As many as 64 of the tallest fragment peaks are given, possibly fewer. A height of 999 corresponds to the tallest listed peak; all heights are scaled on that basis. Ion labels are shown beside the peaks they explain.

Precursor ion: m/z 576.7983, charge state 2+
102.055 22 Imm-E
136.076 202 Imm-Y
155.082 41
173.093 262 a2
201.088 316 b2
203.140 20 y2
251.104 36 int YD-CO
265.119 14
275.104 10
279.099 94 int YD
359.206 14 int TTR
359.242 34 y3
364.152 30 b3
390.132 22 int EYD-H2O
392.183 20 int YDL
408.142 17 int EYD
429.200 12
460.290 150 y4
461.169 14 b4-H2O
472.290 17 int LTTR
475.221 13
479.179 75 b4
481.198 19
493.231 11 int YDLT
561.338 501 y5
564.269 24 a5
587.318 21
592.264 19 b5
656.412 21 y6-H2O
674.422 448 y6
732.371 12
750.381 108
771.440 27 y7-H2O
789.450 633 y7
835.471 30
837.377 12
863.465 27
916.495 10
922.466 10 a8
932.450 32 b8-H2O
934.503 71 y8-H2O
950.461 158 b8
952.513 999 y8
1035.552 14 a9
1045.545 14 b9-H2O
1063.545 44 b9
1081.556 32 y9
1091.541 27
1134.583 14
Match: AEYDLTTRIA (confidence 0.99)
Chemical formula: C50H81N13O18 | Theoretical neutral mass: 1151.5823 Da | Error: -0.2 ppm | Neutral mass: 1151.582 Da | Stretches of unproven order: none

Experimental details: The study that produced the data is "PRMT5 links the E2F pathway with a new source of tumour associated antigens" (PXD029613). The sample material stems from Homo sapiens. The sample: strain: HCT116; material: colon cancer cells. These peptides were analyzed without prior protease digestion. Data were collected on Orbitrap Fusion Lumos.